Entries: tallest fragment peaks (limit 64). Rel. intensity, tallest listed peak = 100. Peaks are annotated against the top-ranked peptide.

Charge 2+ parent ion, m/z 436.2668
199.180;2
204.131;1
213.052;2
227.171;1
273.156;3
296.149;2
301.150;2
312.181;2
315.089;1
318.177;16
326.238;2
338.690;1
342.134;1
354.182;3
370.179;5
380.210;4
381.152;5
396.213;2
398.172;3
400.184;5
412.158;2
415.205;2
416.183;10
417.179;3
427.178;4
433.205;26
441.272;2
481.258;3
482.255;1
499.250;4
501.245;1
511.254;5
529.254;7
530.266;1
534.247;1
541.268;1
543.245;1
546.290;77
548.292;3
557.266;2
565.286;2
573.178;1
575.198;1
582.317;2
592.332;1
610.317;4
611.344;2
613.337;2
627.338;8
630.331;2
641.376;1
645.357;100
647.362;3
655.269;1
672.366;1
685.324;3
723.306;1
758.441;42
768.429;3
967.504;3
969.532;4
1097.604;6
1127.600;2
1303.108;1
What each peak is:
- 204.13: y2 +GK
- 318.18: y3 +N
- 433.21: y4 +D
- 546.29: y5 +L
- 645.36: y6 +V
- 758.44: y7 +L
- 227.17: b2 +IL
- 326.24: b3 +V
- 301.15: y3-NH3
- 416.18: y4-NH3
- 529.25: y5-NH3
- 627.34: y6-H2O
- 199.18: a2
- 400.18: int(LDNG)
- 441.27: int(LVLD)
Top candidate: ILVLDNGK
Probability correct: 0.99
Modified residues: none; Elemental formula: C39H70N10O12; Backbone bonds with an ion: 6 of 7; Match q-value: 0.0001; Species: Flavobacterium johnsoniae; Precursor neutral mass: 870.519 Da

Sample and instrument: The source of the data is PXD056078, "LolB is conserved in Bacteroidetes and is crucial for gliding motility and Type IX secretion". Source species: Flavobacterium johnsoniae. The proteins had been digested by trypsin. The experiment used timsTOF Pro as its mass spectrometer.